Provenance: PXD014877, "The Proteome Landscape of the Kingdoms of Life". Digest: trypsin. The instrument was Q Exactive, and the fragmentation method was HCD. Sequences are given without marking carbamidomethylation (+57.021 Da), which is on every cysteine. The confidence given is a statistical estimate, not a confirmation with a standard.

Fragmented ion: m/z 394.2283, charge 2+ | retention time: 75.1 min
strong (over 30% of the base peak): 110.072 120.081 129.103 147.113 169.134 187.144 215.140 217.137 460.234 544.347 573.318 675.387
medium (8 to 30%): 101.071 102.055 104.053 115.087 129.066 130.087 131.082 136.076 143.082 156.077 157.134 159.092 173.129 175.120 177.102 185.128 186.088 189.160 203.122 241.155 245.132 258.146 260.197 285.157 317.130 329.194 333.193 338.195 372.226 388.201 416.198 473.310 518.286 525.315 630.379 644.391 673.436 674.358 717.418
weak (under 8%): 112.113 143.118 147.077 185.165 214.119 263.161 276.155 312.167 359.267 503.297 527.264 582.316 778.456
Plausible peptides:
- TLIPSEK | less likely
- TLLMGPR | less likely
More than one sequence is compatible with the scan.
Observed mass: 786.442 Da
Fragment assignments for the leading candidate:
ion	m/z
imm. E	102.055
y1-H2O+	129.103
y1-NH3+	130.087
y1+	147.113
a2+	187.144
b2+	215.140
y2-H2O+	258.146
y2+	276.155
y4+	460.234
y5+	573.318